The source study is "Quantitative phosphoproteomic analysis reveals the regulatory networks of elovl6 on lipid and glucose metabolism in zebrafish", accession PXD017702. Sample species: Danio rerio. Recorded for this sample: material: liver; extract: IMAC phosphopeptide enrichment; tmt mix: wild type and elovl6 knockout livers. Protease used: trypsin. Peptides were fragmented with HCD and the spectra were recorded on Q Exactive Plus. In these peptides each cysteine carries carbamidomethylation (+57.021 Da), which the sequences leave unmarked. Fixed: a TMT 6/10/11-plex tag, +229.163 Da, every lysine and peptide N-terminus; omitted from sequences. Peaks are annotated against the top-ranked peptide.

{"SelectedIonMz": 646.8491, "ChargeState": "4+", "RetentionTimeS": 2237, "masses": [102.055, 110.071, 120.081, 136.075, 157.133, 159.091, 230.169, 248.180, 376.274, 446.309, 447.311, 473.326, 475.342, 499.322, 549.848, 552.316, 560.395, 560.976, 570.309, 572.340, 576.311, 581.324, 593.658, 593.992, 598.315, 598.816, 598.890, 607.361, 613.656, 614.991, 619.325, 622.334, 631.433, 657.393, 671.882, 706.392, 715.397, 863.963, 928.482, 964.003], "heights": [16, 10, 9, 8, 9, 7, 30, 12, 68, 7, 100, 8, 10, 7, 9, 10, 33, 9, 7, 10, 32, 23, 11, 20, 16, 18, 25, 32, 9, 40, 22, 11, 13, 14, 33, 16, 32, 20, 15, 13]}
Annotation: 376.274 = y1, 447.311 = y2, 560.395 = y3, 631.433 = y4, 499.322 = b5(2+), 549.848 = b6(2+), 607.361 = b7(2+), 671.882 = b8(2+), 715.397 = b9(2+), 706.392 = b9-H2O(2+), 863.963 = b12-H3PO4(2+), 928.482 = b13-H3PO4(2+), 964.003 = b14-H3PO4(2+), 102.055 = immonium E, 230.169 = cleaved tag
Peptide: KAPLETDESLS(+79.97)DEAIAK
Estimated confidence: more likely than not, 65%
Other candidates: KAPLETDES(+79.97)LSDEAIAK (less likely, 35%)
Source protein: Replication factor C subunit 1 isoform X1 (rfc1, A0AC58J0Q5); Location: 196-212; Organism: Danio rerio; Precursor neutral mass: 2583.367 Da